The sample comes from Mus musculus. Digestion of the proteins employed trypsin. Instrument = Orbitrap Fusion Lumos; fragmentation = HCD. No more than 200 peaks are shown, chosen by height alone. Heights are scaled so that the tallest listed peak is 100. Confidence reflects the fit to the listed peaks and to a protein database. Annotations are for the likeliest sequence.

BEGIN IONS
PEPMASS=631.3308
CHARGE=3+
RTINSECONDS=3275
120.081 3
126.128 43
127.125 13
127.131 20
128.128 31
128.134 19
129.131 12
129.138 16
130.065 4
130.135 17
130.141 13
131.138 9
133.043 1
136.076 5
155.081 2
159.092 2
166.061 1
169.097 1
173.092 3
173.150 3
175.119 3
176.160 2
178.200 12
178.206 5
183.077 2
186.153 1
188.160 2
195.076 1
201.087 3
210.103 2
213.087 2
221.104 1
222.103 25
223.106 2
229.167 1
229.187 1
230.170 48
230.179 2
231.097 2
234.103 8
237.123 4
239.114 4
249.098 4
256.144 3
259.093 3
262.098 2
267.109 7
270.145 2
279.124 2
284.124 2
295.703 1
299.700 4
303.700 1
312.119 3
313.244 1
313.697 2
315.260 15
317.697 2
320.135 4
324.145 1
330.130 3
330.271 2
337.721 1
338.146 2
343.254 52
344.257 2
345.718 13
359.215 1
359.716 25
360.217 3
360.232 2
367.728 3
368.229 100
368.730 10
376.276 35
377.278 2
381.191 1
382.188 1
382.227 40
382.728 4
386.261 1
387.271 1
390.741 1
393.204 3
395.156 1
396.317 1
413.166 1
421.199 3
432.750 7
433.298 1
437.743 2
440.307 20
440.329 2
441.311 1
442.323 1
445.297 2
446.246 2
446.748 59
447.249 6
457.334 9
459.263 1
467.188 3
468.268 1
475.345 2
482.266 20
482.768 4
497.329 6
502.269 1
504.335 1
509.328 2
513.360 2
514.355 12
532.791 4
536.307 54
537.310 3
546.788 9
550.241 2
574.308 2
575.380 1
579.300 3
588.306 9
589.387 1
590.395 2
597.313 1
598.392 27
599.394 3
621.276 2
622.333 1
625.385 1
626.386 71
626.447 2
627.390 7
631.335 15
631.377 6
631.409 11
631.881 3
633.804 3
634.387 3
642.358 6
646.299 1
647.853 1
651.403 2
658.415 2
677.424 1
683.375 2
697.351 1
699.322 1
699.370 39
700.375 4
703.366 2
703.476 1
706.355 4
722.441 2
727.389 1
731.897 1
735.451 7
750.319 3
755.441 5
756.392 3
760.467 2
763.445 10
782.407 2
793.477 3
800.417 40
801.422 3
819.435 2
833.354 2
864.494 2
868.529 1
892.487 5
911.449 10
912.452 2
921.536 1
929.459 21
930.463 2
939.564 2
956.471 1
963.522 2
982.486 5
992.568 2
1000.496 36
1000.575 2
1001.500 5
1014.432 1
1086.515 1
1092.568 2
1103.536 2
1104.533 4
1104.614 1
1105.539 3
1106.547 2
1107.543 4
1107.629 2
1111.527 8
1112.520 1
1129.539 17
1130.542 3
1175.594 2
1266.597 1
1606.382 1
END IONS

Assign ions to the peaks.
376.276 y1; 536.307 y2; 699.370 y3; 800.417 y4; 929.459 y5; 1000.496 y6; 1129.539 y7; 1266.597 y8; 633.804 y8 2+; 343.254 b1; 440.307 b2; 626.386 b3; 763.445 b4; 382.227 b4 2+; 892.487 b5; 446.748 b5 2+; 963.522 b6; 482.266 b6 2+; 1092.568 b7; 546.788 b7 2+; 597.313 b8 2+; 782.407 y4-H2O; 911.449 y5-H2O; 982.486 y6-H2O; 1111.527 y7-H2O; 437.743 b5-H2O 2+; 588.306 b8-H2O 2+; 315.260 a1; 598.392 a3; 735.451 a4; 864.494 a5; 631.335 p 3+; 173.092 internal-EA-CO; 183.077 internal-EA-H2O; 201.087 internal-EA; 213.087 internal-ET-H2O; 231.097 internal-ET; 239.114 internal-HE-CO; 249.098 internal-HE-H2O; 267.109 internal-HE; 312.119 internal-EAE-H2O; 320.135 internal-HEA-H2O; 324.145 internal-WH; 330.130 internal-EAE; 338.146 internal-HEA; 421.199 internal-PWH; 467.188 internal-HEAE; 550.241 internal-PWHE; 621.276 internal-PWHEA; 750.319 internal-PWHEAE; 133.043 imm. C(cam); 136.076 imm. Y; 159.092 imm. W; 230.170 whole tag; 126.128 reporter; 127.125 reporter; 127.131 reporter; 128.128 reporter; 128.134 reporter; 129.131 reporter; 129.138 reporter; 130.135 reporter; 130.141 reporter; 131.138 reporter; 344.257 b1 iso1; 377.278 y1 iso1; 382.728 b4 2+ iso1; 441.311 b2 iso1; 447.249 b5 2+ iso1; 482.768 b6 2+ iso1; 537.310 y2 iso1; 599.394 a3 iso1; 627.390 b3 iso1; 700.375 y3 iso1; 801.422 y4 iso1; 912.452 y5-H2O iso1; 930.463 y5 iso1; 1001.500 y6 iso1; 1130.542 y7 iso1

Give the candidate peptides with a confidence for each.
(tmt)-LPWHEAETYC(cam)K(tmt) - 0.99

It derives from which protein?
Macrophage mannose receptor 1 (Mrc1, Q61830), residues 1113 to 1123.